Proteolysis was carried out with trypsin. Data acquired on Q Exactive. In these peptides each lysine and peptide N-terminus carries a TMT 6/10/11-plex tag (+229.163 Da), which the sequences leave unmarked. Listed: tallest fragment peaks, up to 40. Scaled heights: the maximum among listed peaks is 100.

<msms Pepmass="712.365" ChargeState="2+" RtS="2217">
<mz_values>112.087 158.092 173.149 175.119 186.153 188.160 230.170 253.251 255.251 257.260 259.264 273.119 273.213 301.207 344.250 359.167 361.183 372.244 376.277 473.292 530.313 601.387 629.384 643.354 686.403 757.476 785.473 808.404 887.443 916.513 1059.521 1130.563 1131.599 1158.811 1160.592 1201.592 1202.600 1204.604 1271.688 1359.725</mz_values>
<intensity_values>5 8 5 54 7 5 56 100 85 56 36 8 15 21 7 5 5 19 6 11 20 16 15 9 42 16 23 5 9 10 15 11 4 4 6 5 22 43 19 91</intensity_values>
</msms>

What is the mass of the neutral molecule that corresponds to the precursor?
1422.715 Da, calculated as (m/z − 1.00728) × 2.

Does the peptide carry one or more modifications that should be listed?
Yes. Modification entry: oxidation on M9.

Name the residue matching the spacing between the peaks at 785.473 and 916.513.
The gap amounts to 131.040; the matching residue is methionine (M) at residue mass 131.040.

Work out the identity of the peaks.
  175.119 y1
  361.183 y3
  301.207 b1
  372.244 b2
  473.292 b3
  530.313 b4
  629.384 b5
  686.403 b6
  785.473 b7
  916.513 b8
  158.092 y1-NH3
  273.119 y2-NH3
  887.443 y9-CH4SO
  1059.521 y11-CH4SO
  273.213 a1
  344.250 a2
  601.387 a5
  757.476 a7
  112.087 imm(R-NH3)
  230.170 whole tag

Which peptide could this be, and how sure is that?
  AATGVGVMM[+15.9949]ADR [fairly confident]
  AATGVGVM[+15.9949]MADR [doubtful]

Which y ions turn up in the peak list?
y1 and y3.

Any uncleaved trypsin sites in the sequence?
No missed cleavages.